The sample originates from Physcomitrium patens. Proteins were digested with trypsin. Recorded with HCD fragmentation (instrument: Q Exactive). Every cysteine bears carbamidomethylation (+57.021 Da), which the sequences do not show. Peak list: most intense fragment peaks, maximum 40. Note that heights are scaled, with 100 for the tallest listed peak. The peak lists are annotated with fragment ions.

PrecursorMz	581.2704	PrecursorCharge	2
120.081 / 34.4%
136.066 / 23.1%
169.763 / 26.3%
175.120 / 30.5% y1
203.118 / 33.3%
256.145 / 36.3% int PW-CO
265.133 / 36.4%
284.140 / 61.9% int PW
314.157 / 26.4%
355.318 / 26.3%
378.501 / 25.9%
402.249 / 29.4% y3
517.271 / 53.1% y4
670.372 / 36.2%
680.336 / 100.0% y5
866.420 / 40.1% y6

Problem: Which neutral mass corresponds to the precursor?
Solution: Multiplying (m/z − 1.00728) by 2 gives a neutral mass of 1160.526 Da.

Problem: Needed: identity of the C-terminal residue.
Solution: R = arginine.

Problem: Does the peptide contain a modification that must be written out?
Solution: Yes. Reportable: cyclisation to pyroglutamate on the N-terminus.

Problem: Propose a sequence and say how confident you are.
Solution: [Gln->pyro-Glu]-QSPWYDNLR (firm)

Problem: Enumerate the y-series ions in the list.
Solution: y1, y3, y4, y5 and y6.

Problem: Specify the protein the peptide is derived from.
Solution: Uncharacterized protein (LOC112277892, A9T3H9), residues 88 to 96.